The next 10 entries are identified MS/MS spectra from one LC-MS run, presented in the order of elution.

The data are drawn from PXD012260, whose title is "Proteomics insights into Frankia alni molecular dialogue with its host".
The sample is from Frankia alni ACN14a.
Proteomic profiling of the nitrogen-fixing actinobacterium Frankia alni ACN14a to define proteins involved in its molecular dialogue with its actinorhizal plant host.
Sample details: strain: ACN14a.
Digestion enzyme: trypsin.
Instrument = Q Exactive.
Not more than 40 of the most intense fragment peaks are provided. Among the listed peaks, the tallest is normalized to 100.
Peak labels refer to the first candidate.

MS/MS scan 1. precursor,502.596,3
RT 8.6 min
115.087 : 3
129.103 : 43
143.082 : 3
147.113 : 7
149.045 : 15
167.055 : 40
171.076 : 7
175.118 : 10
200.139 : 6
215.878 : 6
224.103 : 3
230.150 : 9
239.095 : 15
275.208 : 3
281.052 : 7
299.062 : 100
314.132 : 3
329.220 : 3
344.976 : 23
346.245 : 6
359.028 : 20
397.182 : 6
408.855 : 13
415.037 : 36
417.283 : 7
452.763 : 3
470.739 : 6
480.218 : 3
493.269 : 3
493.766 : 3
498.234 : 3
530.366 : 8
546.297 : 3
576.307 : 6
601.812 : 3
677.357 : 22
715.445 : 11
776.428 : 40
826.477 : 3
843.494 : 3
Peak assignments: 147.113 [y1 +K]; 275.208 [y2 +K]; 346.245 [y3 +A]; 417.283 [y4 +A]; 530.366 [y5 +L]; 715.445 [y7 +GQ]; 546.297 [y10 2+ +TM[Oxidation]Q]; 129.103 [y1-H2O]; 329.220 [y3-NH3]; 826.477 [y8-NH3]; 601.812 [y11-NH3 2+]; 397.182 [b4-H2O]; 498.234 [b5-H2O]
Assignment: QSAQTM[Oxidation]QGQLAAKK, probability 0.90

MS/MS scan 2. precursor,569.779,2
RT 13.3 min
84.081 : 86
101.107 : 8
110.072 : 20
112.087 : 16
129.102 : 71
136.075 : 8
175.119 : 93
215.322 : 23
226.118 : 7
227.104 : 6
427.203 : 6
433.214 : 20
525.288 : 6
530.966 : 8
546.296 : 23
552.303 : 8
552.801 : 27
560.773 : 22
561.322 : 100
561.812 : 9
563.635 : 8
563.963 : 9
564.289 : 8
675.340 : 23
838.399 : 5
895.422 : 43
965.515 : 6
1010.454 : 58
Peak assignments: 175.119 [y1 +R]; 433.214 [y4 +SGN]; 546.296 [y5 +I]; 675.340 [y6 +E]; 838.399 [y7 +Y]; 895.422 [y8 +G]; 1010.454 [y9 +D]; 226.118 [b2-H2O]; 227.104 [b2-NH3]; 101.107 [a1]; 560.773 [prec-H2O 2+]; 84.081 [imm K-NH3]; 112.087 [imm R-NH3]; 136.075 [imm Y]
Assignment: KDGYEISGNR, probability 0.99

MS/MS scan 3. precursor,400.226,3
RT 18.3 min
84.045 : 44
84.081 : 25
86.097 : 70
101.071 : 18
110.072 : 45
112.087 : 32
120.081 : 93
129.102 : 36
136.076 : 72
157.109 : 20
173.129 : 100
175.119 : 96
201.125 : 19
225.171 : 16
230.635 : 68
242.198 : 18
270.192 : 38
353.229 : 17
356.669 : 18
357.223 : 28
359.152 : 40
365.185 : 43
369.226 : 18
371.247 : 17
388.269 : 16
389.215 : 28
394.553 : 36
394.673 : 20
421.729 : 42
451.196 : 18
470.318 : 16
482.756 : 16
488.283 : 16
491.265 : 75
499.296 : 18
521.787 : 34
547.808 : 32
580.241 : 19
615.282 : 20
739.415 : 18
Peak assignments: 175.119 [y1 +R]; 230.635 [y3 2+ +RE]; 365.185 [y6 2+ +PGD]; 421.729 [y7 2+ +L]; 201.125 [b2 +SL]; 357.223 [b3 +R]; 739.415 [b7]; 157.109 [y1-H2O]; 615.282 [y5-NH3]; 356.669 [y6-NH3 2+]; 491.265 [y8-NH3 2+]; 547.808 [y9-NH3 2+]; 173.129 [a2]; 394.553 [prec-NH3 3+]; 242.198 [int LR-CO]; 270.192 [int LR]; 84.045 [imm E-H2O]; 86.097 [imm L/I]; 112.087 [imm R-NH3]
Assignment: SLRLPGDRER, probability 0.99

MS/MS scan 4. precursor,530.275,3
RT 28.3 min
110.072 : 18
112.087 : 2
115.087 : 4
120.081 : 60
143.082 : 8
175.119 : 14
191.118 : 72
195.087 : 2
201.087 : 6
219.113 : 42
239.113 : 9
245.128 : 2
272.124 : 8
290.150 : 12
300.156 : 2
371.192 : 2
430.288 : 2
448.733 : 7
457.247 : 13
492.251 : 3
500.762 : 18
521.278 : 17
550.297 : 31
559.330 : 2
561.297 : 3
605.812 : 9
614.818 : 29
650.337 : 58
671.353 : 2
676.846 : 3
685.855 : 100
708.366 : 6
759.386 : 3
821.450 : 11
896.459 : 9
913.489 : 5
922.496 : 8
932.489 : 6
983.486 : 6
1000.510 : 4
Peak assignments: 175.119 [y1 +R]; 430.288 [y3 +VR]; 559.330 [y4 +E]; 913.489 [y7 +PQE]; 457.247 [y7 2+]; 1000.510 [y8 +S]; 500.762 [y8 2+]; 550.297 [y9 2+ +V]; 614.818 [y10 2+ +E]; 650.337 [y11 2+ +A]; 685.855 [y12 2+ +A]; 759.386 [y13 2+ +F]; 219.113 [b2 +AF]; 290.150 [b3 +A]; 671.353 [y5-NH3]; 896.459 [y7-NH3]; 448.733 [y7-NH3 2+]; 983.486 [y8-NH3]; 492.251 [y8-NH3 2+]; 605.812 [y10-H2O 2+]; 676.846 [y12-H2O 2+]; 191.118 [a2]; 115.087 [int AA-CO]; 143.082 [int AA]; 201.087 [int AE]; 272.124 [int AAE]; 300.156 [int AEV]; 371.192 [int AAEV]; 112.087 [imm R-NH3]; 120.081 [imm F]
Assignment: AFAAEVSPQEEVRR, probability 0.99
Looks chimeric with: HTIFGEVTR (2+, m/z 530.28): 239.113 [b2]; 561.297 [y5]; 708.366 [y6]; 821.450 [y7]; 922.496 [y8]

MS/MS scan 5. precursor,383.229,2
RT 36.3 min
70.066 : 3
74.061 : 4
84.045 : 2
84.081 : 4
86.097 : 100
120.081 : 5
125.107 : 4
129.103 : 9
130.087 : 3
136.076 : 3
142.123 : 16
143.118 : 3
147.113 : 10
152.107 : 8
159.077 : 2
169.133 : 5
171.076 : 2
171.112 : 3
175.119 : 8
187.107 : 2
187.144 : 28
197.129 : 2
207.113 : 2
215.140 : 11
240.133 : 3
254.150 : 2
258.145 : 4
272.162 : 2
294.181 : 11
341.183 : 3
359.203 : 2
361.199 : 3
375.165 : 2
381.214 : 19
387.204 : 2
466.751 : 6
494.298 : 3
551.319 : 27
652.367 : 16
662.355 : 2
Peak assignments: 147.113 [y1 +K]; 294.181 [y2 +F]; 381.214 [y3 +S]; 494.298 [y4 +I]; 551.319 [y5 +G]; 652.367 [y6 +T]; 215.140 [b2 +LT]; 272.162 [b3 +G]; 129.103 [y1-H2O]; 130.087 [y1-NH3]; 197.129 [b2-H2O]; 254.150 [b3-H2O]; 187.144 [a2]; 143.118 [int GI-CO]; 159.077 [int TG]; 171.112 [int GI]; 240.133 [int GIS-H2O]; 258.145 [int GIS]; 74.061 [imm T]; 84.081 [imm K-NH3]; 86.097 [imm L/I]; 120.081 [imm F]
Assignment: LTGISFK, probability 0.99

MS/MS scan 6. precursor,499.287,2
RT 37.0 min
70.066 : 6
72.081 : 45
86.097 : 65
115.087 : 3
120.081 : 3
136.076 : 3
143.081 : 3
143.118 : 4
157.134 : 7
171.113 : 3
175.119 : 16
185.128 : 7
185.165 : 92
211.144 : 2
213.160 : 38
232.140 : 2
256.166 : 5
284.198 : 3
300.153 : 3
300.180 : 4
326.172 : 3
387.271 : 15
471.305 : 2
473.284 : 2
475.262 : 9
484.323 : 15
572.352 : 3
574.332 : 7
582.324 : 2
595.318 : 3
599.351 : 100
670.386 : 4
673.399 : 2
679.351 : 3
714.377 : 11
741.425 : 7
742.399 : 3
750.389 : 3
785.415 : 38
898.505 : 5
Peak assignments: 175.119 [y1 +R]; 387.271 [y3 +LV]; 599.351 [y5 +PD]; 300.180 [y5 2+]; 714.377 [y6 +D]; 785.415 [y7 +A]; 898.505 [y8 +L]; 213.160 [b2 +VL]; 284.198 [b3 +A]; 582.324 [y5-NH3]; 185.165 [a2]; 157.134 [int LA-CO]; 185.128 [int LA]; 326.172 [int PDL]; 70.066 [imm P]; 72.081 [imm V]; 86.097 [imm L/I]
Assignment: VLADPDLVR, probability 0.99

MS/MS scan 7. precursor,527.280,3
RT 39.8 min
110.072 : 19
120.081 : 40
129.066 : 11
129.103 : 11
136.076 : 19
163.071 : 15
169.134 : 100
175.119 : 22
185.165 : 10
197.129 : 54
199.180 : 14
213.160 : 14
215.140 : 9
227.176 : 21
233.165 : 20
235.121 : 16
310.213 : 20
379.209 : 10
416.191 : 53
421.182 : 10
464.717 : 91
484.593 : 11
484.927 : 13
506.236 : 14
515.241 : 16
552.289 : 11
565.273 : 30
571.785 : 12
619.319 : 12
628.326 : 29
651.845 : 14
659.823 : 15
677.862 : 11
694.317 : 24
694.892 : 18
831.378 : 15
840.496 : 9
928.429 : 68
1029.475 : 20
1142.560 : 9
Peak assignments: 175.119 [y1 +R]; 379.209 [y3 +FG]; 565.273 [y5 +GE]; 694.317 [y6 +E]; 831.378 [y7 +H]; 416.191 [y7 2+]; 928.429 [y8 +P]; 464.717 [y8 2+]; 1029.475 [y9 +T]; 515.241 [y9 2+]; 1142.560 [y10 +L]; 571.785 [y10 2+]; 628.326 [y11 2+ +L]; 677.862 [y12 2+ +V]; 484.593 [y13 3+ +P]; 129.066 [b2 +GA]; 506.236 [y9-H2O 2+]; 619.319 [y11-H2O 2+]; 169.134 [int PV-CO]; 185.165 [int VL-CO]; 197.129 [int PV]; 199.180 [int LL-CO]; 213.160 [int VL]; 215.140 [int LT]; 227.176 [int LL]; 235.121 [int PH]; 310.213 [int PVL]; 421.182 [int PHEG]; 110.072 [imm H]; 120.081 [imm F]; 484.927 [y13 3+ M+1]
Assignment: GAPVLLTPHEGEFGR, probability 0.99

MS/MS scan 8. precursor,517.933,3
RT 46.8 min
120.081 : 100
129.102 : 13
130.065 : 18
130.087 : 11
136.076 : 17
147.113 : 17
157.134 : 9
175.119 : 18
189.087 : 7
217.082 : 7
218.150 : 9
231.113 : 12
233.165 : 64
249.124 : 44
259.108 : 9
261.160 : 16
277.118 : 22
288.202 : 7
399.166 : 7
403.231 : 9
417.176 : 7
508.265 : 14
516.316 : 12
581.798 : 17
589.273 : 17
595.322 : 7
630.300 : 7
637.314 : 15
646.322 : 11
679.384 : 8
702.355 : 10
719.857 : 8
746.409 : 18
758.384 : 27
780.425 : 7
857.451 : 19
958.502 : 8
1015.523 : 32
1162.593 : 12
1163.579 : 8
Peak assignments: 147.113 [y1 +K]; 595.322 [y4 +RYE]; 758.384 [y5 +Y]; 857.451 [y6 +V]; 958.502 [y7 +T]; 1015.523 [y8 +G]; 508.265 [y8 2+]; 1162.593 [y9 +F]; 581.798 [y9 2+]; 646.322 [y10 2+ +E]; 719.857 [y11 2+ +F]; 261.160 [b2 +LF]; 129.102 [y1-H2O]; 130.087 [y1-NH3]; 637.314 [y10-H2O 2+]; 233.165 [a2]; 249.124 [int FE-CO]; 259.108 [int FE-H2O]; 277.118 [int FE]; 120.081 [imm F]; 136.076 [imm Y]
Assignment: LFEFGTVYRYEK, probability 0.99

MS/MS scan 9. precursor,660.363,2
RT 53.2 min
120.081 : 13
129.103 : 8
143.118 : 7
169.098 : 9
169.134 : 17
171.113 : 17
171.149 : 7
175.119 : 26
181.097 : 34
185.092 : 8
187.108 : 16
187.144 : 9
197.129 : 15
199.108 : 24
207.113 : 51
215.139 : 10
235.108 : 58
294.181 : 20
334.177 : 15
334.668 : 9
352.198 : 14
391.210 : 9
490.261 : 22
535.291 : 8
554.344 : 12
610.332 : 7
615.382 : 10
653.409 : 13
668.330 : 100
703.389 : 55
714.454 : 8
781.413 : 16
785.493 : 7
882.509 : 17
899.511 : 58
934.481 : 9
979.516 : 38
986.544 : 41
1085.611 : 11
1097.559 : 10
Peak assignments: 175.119 [y1 +R]; 703.389 [y6]; 352.198 [y6 2+]; 899.511 [y8 +PV]; 986.544 [y9 +S]; 1085.611 [y10 +V]; 235.108 [b2 +SF]; 334.177 [b3 +V]; 207.113 [a2]; 169.098 [int VS-H2O]; 169.134 [int PV-CO]; 185.092 [int SP]; 187.108 [int VS]; 197.129 [int PV]; 294.181 [int PVP]; 120.081 [imm F]
Assignment: SFVSPVPFQVGR, probability 0.90

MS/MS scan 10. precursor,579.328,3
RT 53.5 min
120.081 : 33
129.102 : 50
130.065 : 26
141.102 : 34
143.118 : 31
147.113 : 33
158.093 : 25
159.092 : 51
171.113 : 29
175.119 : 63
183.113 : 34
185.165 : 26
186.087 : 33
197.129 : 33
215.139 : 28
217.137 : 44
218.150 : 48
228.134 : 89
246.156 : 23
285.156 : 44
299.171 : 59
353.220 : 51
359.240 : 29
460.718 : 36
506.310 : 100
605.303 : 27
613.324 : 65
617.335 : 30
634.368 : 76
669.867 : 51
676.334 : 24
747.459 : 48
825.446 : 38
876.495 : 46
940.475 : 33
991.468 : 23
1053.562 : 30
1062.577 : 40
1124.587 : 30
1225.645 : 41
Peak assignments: 147.113 [y1 +K]; 218.150 [y2 +A]; 825.446 [y7]; 940.475 [y8 +D]; 1053.562 [y9 +L]; 1124.587 [y10 +A]; 1225.645 [y11 +T]; 613.324 [y11 2+]; 669.867 [y12 2+ +I]; 228.134 [b2 +IN]; 299.171 [b3 +A]; 129.102 [y1-H2O]; 285.156 [int NAV]
Assignment: INAVITALDHVELEAK, probability 0.90
Looks chimeric with: APEQHLWELQFIAR (3+, m/z 579.97): 175.119 [y1]; 246.156 [y2]; 359.240 [y3]; 506.310 [y4]; 634.368 [y5]; 876.495 [y7]; 991.468 [b8]; 1062.577 [y8]